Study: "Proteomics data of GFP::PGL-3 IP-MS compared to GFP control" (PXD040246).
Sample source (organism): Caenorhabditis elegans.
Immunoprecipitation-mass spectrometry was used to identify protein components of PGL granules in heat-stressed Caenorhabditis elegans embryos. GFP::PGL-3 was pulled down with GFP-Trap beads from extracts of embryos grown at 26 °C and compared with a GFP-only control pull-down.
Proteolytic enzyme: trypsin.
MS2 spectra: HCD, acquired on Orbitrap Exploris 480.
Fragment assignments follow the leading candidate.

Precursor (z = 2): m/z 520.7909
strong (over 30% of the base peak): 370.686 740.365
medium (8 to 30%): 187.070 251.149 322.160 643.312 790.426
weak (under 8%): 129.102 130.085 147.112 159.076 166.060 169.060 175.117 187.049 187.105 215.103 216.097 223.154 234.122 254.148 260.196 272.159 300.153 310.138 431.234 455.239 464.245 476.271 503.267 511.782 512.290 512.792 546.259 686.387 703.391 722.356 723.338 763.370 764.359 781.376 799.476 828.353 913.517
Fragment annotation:
147.112: y1 +K
260.196: y2 +L
476.271: y4 +SE
703.391: y6 +QV
790.426: y7 +S
464.245: y8²⁺ +H
251.149: b2 +LH
781.376: b7
129.102: y1-H2O
130.085: y1-NH3
455.239: y8-H2O²⁺
763.370: b7-H2O
764.359: b7-NH3
223.154: a2
511.782: p-H2O²⁺
First choice: LHSQVSELK
Confidence: secure
Alternatives: -
PTMs: none
Chemical formula: C45H77N13O15
Theoretical neutral mass: 1039.5662 Da
Error: +1.0 ppm
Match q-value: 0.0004
Neutral mass: 1039.567 Da
Order not shown by the fragments: Q4-V5, S6-E7